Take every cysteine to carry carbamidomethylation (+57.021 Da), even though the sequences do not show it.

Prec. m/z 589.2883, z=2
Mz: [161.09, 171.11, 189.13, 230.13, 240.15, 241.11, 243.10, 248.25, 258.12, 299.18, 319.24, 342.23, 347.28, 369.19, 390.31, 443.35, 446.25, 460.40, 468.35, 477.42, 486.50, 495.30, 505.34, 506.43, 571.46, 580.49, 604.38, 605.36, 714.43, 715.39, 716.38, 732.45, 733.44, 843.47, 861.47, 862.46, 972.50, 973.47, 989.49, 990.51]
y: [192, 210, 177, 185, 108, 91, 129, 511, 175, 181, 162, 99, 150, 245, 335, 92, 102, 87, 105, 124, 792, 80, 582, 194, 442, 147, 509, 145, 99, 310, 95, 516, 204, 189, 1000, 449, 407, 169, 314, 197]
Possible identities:
  STQEQVDAATK | very high, 99%
Elemental formula: C47H80N14O21
Theoretical neutral mass: 1176.5622 Da
Precursor mass error: -0.2 ppm
Explained intensity: 74%
Bond coverage: 8 of 10
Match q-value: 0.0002
Precursor neutral mass: 1176.562 Da
Order not fixed by the main ion series: S1-T2, T10-K11
Fragment annotation: 248.25 [y2 +TK] | 319.24 [y3 +A] | 390.31 [y4 +A] | 505.34 [y5 +D] | 604.38 [y6 +V] | 732.45 [y7 +Q] | 861.47 [y8 +E] | 989.49 [y9 +Q] | 495.30 [y9(2+)] | 189.13 [b2 +ST] | 446.25 [b4 +QE] | 230.13 [y2-H2O] | 714.43 [y7-H2O] | 715.39 [y7-NH3] | 843.47 [y8-H2O] | 972.50 [y9-NH3] | 171.11 [b2-H2O] | 299.18 [b3-H2O] | 161.09 [a2] | 580.49 [prec-H2O(2+)] | 506.43 [y5+i] | 605.36 [y6+i] | 716.38 [y7-NH3+i] | 733.44 [y7+i] | 862.46 [y8+i] | 973.47 [y9-NH3+i] | 990.51 [y9+i]

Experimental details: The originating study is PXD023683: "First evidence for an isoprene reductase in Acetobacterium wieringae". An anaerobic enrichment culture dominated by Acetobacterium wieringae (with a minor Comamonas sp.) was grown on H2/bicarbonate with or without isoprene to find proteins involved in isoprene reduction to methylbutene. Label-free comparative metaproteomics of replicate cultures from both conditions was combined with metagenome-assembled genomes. Recorded for this sample: organism: enrichment culture (Acetobacterium wieringae and Comamonas sp.); material: cells; medium: H2/bicarbonate minimal medium; treatment: isoprene; time: 10 days. Digested with trypsin. Acquisition: HCD on Orbitrap Fusion Lumos. Fragment masses are of low resolution, good to about 0.5 m/z.